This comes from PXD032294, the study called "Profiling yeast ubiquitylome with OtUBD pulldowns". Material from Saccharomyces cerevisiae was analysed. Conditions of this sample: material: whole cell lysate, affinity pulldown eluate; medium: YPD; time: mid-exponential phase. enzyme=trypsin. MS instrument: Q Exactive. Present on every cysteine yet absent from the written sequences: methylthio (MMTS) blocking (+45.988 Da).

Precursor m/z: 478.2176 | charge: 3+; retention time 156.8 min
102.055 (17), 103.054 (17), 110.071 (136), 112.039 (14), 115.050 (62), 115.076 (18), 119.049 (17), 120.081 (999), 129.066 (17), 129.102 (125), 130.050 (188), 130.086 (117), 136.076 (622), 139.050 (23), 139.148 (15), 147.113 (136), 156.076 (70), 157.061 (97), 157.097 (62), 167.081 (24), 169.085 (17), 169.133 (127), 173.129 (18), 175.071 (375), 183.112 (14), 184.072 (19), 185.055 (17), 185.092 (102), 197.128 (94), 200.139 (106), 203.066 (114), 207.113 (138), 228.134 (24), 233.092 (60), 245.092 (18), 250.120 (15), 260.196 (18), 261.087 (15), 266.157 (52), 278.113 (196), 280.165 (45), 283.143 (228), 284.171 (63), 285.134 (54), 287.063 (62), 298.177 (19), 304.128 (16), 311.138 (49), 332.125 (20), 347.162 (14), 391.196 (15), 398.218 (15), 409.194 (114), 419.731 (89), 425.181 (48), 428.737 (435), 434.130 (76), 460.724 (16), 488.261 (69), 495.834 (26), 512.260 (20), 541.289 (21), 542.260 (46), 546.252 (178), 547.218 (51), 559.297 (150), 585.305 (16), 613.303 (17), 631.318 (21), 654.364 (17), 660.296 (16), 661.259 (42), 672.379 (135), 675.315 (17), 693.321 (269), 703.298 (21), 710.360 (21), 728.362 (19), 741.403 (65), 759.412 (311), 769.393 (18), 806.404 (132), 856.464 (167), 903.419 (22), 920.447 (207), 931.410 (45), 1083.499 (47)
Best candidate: DSFYNIFHCLK, very strong
Precursor error: -0.4 ppm
Share of listed intensity explained: 59%
Cleavages seen: 9 of 10
Protein's organism: Saccharomyces cerevisiae
Residues whose order the peaks leave open: D1-S2
Peak assignments: 120.081 (imm(F)), 136.076 (imm(Y)), 175.071 (a2), 693.321 (y5), 283.143 (int. FY-CO), 920.447 (y7), 278.113 (int. YN), 546.252 (y4), 147.113 (y1), 110.071 (imm(H)), 806.404 (y6), 129.102 (y1-H2O), 130.086 (y1-NH3), 203.066 (b2), 409.194 (y3), 200.139 (int. NI-CO), 434.130 (int. FHC), 287.063 (int. HC), 285.134 (int. FH), 547.218 (int. IFHC), 311.138 (int. FY), 425.181 (int. FYN), 542.260 (y8++), 228.134 (int. NI), 903.419 (y7-NH3), 512.260 (int. NIFH), 332.125 (b3-H2O), 260.196 (y2), 185.055 (b2-H2O), 460.724 (y7++), 250.120 (int. YN-CO), 398.218 (int. IFH), 391.196 (int. YNI), 347.162 (y5++)